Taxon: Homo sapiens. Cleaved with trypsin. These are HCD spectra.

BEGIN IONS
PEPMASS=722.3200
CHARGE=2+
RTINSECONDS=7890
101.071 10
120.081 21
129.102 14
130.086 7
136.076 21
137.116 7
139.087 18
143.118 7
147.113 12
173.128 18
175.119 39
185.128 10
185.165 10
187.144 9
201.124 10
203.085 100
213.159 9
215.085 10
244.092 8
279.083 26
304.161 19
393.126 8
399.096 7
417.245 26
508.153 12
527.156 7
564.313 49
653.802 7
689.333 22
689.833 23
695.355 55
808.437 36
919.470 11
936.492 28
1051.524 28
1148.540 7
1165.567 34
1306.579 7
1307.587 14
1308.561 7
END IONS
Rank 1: M[+15.9949]MNDQLMFLER
Certainty: 0.55
Close rivals: MM[+15.9949]NDQLMFLER [0.35]
Localization is not certain.
Observed mass: 1442.625 Da
Annotated peaks (first sequence): 695.355: y5, 564.313: y4, 175.119: y1, 808.437: y6, 1165.567: y9, 1051.524: y8, 936.492: y7, 417.245: y3, 279.083: b2, 120.081: imm(F), 304.161: y2, 508.153: b4, 919.470: y7-17, 215.085: b2-64, 101.071: imm(Q), 244.092: internal DQ, 393.126: b3, 1148.540: y9-17